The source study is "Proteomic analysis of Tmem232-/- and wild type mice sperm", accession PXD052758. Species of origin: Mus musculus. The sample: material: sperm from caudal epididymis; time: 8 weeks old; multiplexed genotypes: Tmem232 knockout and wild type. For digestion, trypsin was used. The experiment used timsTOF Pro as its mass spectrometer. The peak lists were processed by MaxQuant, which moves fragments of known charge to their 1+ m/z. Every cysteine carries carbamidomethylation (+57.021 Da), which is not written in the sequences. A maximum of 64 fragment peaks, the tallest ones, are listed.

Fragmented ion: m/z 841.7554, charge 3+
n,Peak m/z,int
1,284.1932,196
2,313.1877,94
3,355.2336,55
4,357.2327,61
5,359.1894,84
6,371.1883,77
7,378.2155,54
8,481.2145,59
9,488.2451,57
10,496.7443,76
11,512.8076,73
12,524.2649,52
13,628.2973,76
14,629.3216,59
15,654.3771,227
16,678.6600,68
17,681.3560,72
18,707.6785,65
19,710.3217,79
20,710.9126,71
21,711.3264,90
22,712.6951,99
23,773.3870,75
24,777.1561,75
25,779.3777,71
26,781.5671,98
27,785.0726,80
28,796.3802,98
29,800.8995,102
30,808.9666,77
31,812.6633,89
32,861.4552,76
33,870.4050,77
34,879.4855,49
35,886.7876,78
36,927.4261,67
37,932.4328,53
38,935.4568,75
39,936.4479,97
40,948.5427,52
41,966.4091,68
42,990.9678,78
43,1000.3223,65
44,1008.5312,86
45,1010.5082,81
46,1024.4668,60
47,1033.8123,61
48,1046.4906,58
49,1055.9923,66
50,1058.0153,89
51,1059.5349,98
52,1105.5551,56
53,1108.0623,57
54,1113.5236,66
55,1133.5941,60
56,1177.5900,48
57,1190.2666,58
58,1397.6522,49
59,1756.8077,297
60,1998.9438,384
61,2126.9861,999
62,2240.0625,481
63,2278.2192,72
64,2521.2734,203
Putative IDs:
1. AVIIQELENQHLCPEQMLETK (90%)
Mods: only the fixed ones; Elemental formula: C108H179N29O36S2; Calculated monoisotopic mass: 2522.2509 Da; Precursor error: -2.6 ppm; Cleavages seen: 6 of 20; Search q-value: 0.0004; Taxon: Mus musculus; Order taken from the database: A1-I3, E8-C13, P14-K21
What each peak is: b3 at 284.1932 | int IIQ at 355.2336 | y3-H2O at 359.1894 | y8 2+ at 488.2451 | b11-H2O 2+ at 629.3216 | b6 at 654.3771 | y14-NH3 2+ at 870.4050 | b8-NH3 at 879.4855 | y15 2+ at 935.4568 | y16-H2O 2+ at 990.9678 | y14 at 1756.8077 | y16 at 1998.9438 | y17 at 2126.9861 | y18 at 2240.0625